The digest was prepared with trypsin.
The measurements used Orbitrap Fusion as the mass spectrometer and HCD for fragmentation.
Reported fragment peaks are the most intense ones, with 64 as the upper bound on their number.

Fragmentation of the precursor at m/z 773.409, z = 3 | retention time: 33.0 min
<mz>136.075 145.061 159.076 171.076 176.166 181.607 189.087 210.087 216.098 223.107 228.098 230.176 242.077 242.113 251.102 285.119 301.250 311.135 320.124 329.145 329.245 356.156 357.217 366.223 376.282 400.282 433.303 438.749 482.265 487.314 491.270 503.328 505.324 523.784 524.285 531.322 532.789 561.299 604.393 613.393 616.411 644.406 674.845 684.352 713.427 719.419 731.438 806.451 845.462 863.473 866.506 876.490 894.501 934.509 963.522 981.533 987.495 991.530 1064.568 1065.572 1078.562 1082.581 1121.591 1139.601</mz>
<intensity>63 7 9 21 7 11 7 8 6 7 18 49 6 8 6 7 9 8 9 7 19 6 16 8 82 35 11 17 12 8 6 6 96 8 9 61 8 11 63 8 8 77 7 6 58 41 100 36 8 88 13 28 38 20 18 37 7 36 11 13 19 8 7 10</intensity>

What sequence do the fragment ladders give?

Neutral precursor mass: 2317.205 Da, from m/z 773.409 at charge 3+.

Here is the y series, read from the C-terminus and starting from water plus a proton (19.018):
y1 376.282: +357.264 = K(+229.16)
y2 505.324: +129.042 = E
y3 604.393: +99.069 = V
y4 719.419: +115.026 = D
y5 806.451: +87.032 = S
y6 863.473: +57.022 = G
y7 934.509: +71.036 = A
y8 991.530: +57.021 = G
y9 1078.562: +87.032 = S
The gap from the last y ion to the whole peptide (MH+) is 1239.65, which corresponds to a stretch that the mass alone does not identify

b-ion ladder, read starting at the N-terminus, from a single proton (1.007):
b1 329.245: +328.238 = V with the terminal +229.16
b2 400.282: +71.037 = A
b3 531.322: +131.040 = M
b4 644.406: +113.084 = L/I
b5 731.438: +87.032 = S
b6 894.501: +163.063 = Y
b7 981.533: +87.032 = S
b8 1082.581: +101.048 = T
b9 1139.601: +57.020 = G

The complement of y 1078.562 lies 101.06 from b 1139.601: T

Match = (+229.16)-VAMLSYSTGTSGAGSDVEK(+229.16), mass (calc.) = 2317.188 Da. Caveat: nothing in these steps tells L from I.

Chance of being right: 99%
Fragment annotation: 136.075 imm(Y), 145.061 internal SG, 159.076 internal TG, 171.076 internal ST-H2O, 189.087 internal ST, 216.098 internal SGA, 223.107 internal SY-CO, 251.102 internal SY, 301.250 a1, 329.245 b1, 376.282 y1, 400.282 b2, 487.314 y2-H2O, 503.328 a3, 505.324 y2, 531.322 b3, 604.393 y3, 616.411 a4, 644.406 b4, 713.427 b5-H2O, 719.419 y4, 731.438 b5, 806.451 y5, 845.462 y6-H2O, 863.473 y6, 866.506 a6, 876.490 b6-H2O, 894.501 b6, 934.509 y7, 963.522 b7-H2O, 981.533 b7, 991.530 y8, 1064.568 b8-H2O, 1065.572 b8-H2O 13C, 1078.562 y9, 1082.581 b8, 1121.591 b9-H2O, 1139.601 b9